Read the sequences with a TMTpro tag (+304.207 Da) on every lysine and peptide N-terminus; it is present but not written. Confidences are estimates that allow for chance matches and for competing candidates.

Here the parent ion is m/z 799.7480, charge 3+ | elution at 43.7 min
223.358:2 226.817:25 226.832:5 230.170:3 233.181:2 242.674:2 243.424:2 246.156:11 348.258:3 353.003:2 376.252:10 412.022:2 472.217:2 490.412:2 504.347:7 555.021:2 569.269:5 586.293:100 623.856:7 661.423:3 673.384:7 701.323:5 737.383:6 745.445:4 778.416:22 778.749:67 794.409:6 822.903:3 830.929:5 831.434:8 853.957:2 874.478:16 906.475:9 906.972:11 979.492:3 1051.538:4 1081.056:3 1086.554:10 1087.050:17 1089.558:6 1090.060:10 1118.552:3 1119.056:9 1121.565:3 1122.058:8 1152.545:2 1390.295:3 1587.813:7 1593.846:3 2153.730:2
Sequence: AM(ox)VDNQGDKIDPNEAR
P(correct): 0.90
Other contenders: n/a
Modifications: oxidation on M2; Molecular formula: C87[13C]14H167N25[15N]4O35S; Calculated mass: 2396.2251 Da; Cleavages seen: 7 of 15; Protein's organism: Bdellovibrio bacteriovorus; Measured neutral mass: 2396.222 Da; Residues whose order the peaks leave open: M2-D4, N5-Q6, G7-D8, K9-I10, P12-E14, A15-R16
Peak identities: 246.16 [y2+], 586.29 [y5+], 701.32 [y6+], 623.86 [y8++], 830.93 [y12++], 376.25 [b1+], 737.38 [b4+], 979.49 [b6+], 906.48 [b11++], 472.22 [y4-NH3+], 569.27 [y5-NH3+], 673.38 [b4-CH4SO+], 348.26 [a1+], 778.42 [p-CH4SO+++], 661.42 [int(DKI)], 831.43 [y12++ M+1], 906.97 [b11++ M+1]

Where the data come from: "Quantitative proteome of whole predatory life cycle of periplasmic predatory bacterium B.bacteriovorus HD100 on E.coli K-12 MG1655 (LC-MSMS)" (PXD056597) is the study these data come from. Origin (species): Bdellovibrio bacteriovorus HD100. For digestion, trypsin was used. Note that the instrument was Orbitrap Fusion Lumos.